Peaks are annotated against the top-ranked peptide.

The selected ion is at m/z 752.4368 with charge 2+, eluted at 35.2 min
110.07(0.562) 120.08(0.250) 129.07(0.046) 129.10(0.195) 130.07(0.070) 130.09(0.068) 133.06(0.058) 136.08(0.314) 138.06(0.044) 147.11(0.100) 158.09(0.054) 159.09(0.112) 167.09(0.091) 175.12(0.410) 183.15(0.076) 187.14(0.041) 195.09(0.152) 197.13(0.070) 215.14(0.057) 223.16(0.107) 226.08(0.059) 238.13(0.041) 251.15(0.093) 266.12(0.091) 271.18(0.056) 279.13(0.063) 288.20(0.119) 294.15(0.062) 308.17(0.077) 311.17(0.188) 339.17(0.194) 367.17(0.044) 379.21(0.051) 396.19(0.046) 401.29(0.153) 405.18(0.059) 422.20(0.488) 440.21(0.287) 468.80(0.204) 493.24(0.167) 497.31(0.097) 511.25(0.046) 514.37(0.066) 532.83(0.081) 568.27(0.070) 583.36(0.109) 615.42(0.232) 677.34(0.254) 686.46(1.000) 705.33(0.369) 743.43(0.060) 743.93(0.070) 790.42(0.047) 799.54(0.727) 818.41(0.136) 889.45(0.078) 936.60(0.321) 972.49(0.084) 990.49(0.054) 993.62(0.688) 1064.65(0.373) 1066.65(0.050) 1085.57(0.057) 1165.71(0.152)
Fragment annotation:
110.07 Imm-H
129.07 internal AG
158.09 y1-NH3+
167.09 internal GH-CO
175.12 y1+
187.14 internal LT-CO
195.09 internal GH
197.13 internal LT-H2O
215.14 internal LT
223.16 internal HI-CO
226.08 b2+
251.15 internal HI
266.12 internal AGH
271.18 y2-NH3+
288.20 y2+
308.17 internal GHI
311.17 a3+
339.17 b3+
367.17 internal TAGH
379.21 internal AGHI
401.29 y3+
422.20 b4-H2O+
440.21 b4+
468.80 y8++
493.24 b5-H2O+
497.31 y9++
511.25 b5+
514.37 y4+
532.83 y10++
568.27 b6+
583.36 y11++
615.42 y5+
677.34 a7+
686.46 y6+
705.33 b7+
743.43 p-H2O++
743.93 p-H2O++ iso1
790.42 a8+
799.54 y7+
818.41 b8+
889.45 b9+
936.60 y8+
972.49 b10-H2O+
990.49 b10+
993.62 y9+
1064.65 y10+
1085.57 b11-H2O+
1165.71 y11+
Shortlist:
- (pyro)-QNLTAGHIATIIIR (0.99)
Mods: cyclisation to pyroglutamate on the N-terminus; Monoisotopic mass: 1502.8569 Da; Explained intensity: 85%; Measured neutral mass: 1502.859 Da; Order not shown by the fragments: Q1-N2

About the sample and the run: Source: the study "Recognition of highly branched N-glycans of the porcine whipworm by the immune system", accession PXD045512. The biological material was derived from Trichuris suis. The digest was prepared with trypsin. The instrument was Q Exactive.